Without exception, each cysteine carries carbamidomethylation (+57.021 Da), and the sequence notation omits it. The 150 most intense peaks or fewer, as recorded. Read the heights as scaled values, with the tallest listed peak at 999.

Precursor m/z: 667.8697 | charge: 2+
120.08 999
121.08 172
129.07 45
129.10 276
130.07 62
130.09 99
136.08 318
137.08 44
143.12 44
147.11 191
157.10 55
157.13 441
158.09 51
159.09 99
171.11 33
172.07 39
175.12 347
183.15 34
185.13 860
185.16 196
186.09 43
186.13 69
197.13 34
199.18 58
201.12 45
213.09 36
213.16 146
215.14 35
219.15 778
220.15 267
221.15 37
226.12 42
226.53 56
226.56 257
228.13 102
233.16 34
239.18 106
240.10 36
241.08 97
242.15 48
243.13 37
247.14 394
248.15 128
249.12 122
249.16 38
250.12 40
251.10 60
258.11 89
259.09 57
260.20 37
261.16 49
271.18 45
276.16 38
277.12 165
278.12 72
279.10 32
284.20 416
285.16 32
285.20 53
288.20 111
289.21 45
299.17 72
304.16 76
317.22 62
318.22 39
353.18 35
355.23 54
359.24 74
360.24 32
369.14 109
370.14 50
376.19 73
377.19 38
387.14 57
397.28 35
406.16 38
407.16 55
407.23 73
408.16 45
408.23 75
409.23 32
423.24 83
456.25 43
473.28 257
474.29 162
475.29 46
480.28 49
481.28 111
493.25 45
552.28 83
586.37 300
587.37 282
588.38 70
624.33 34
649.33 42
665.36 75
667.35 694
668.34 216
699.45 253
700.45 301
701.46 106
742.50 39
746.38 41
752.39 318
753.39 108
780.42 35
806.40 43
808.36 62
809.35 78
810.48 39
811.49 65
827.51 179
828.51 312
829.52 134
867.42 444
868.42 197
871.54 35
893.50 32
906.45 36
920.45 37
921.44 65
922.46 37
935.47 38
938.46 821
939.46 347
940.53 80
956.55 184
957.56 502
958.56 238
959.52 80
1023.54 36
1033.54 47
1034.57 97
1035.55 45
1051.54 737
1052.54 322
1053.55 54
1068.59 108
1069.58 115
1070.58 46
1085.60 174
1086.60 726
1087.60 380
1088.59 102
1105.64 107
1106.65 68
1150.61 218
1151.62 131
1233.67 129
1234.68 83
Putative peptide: ALVLADSLEFTR (confidence 0.99)
Modified residues: none; Chemical formula: C60H99N15O19; Calculated mass: 1333.7242 Da; Matched intensity: 35%; Bond coverage: 9 of 11; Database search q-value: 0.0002; From protein: HD superfamily hydrolase of NAD metabolism (Ferpe_0964, H9UC31); Location: 127-138; Order not fixed by the main ion series: A1-L2, F10-T11
Interpreted peaks: 120.08: imm(F), 185.13: b2, 938.46: y8, 1051.54: y9, 867.42: y7, 157.13: a2, 284.20: b3, 175.12: y1, 939.46: y8 iso1, 1052.54: y9 iso1, 752.39: y6, 1150.61: y10, 868.42: y7 iso1, 121.08: imm(F) iso1, 1151.62: y10 iso1, 753.39: y6 iso1, 552.28: y4, 423.24: y3, 665.36: y5, 186.13: b2 iso1, 921.44: y8-17, 1053.55: y9 iso2, 285.20: b3 iso1, 158.09: y1-17, 920.45: y8-18, 397.28: b4
Likely interfering peptide: VFEEQLINALR (2+), giving 247.14: b2, 288.20: y2, 359.24: y3, 376.19: b3, 473.28: y4, 586.37: y5, 699.45: y6, 827.51: y7, 956.55: y8, 1085.60: y9

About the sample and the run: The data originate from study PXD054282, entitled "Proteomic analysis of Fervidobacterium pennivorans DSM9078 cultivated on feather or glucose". The sample is from Fervidobacterium pennivorans DSM 9078. Experimental condition: strain: DSM 9078; genome: CP003260. Digest: trypsin. Analysis was carried out on Orbitrap Exploris 480.